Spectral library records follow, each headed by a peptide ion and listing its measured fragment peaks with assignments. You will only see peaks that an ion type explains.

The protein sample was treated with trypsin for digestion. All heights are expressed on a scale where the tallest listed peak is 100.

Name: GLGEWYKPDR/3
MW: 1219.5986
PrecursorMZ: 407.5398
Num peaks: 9
136.076 100 immonium Y
143.118 42 a2
159.089 31 immonium W
175.119 16 y1
228.134 6 b3
387.199 19 y3
515.294 15 y4
864.436 21 y6
1050.501 19 y8
Estimated confidence: 99%

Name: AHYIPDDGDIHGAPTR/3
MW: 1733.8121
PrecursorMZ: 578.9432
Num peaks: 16
110.071 38 immonium H
130.072 10 y2-NH3^2+
136.077 19 immonium Y
175.119 10 y1
209.104 54 b2
372.169 47 b3
485.250 10 b4
501.274 47 y5
638.338 53 y6
751.426 6 y7
923.473 9 y9
1038.499 23 y10
1153.518 11 y11
1232.564 8 y12-H2O
1250.575 100 y12
1363.661 10 y13
Estimated confidence: 99%